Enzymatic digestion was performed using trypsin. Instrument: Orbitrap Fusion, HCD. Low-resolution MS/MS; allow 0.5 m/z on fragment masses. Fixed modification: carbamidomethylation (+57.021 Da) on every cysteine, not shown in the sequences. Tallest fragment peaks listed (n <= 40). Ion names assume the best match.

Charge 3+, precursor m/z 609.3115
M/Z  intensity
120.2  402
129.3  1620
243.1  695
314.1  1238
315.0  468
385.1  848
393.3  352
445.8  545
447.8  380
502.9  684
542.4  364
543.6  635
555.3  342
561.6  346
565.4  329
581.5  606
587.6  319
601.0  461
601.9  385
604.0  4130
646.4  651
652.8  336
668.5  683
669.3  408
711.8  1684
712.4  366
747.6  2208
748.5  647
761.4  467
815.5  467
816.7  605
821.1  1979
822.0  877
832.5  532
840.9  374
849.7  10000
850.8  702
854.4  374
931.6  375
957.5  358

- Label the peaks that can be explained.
  y_3	393.3
y_7^2	447.8
y_10^2	604.0
y_11^2	668.5
y_12^2	711.8
y_13^2	747.6
y_14^2	821.1
y_15^2	849.7
b_12^2	652.8
imm(F)	120.2

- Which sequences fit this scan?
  {"KGFASEQAISREEAFR": "99%"}

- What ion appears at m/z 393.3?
  mz=393.3; ion=y_3; description=the last 3 residues (AFR), charge 1+